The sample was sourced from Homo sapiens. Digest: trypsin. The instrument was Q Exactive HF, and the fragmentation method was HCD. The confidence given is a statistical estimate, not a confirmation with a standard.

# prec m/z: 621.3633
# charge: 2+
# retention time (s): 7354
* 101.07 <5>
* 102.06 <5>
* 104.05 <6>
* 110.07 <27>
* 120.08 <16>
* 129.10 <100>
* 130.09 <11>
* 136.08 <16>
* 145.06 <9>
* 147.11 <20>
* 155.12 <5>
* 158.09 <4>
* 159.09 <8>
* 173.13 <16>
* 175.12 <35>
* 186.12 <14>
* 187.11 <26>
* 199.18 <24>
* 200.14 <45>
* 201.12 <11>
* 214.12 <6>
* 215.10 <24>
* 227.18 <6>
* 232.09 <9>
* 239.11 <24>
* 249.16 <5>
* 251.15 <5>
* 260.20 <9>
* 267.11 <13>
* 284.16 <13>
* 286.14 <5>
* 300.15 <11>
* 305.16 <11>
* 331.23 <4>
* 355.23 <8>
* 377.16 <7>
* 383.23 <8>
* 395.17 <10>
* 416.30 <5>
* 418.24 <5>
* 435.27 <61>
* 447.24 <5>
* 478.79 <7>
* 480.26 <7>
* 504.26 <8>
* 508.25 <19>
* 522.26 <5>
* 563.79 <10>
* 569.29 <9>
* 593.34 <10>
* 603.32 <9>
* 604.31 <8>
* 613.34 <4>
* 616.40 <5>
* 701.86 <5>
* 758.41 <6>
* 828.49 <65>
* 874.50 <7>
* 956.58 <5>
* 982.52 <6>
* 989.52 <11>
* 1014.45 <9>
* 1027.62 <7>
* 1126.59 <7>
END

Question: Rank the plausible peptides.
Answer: DVAKPDLTAALK
Estimated confidence: 90%
Other possibilities: none found

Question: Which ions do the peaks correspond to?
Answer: 147.11 y1, 260.20 y2, 331.23 y3, 616.40 y6, 828.49 y8, 956.58 y9, 478.79 y9^2, 1027.62 y10, 215.10 b2, 286.14 b3, 982.52 b10, 129.10 y1-18, 130.09 y1-17, 447.24 b9-18^2, 187.11 a2, 569.29 int(PDLTAA)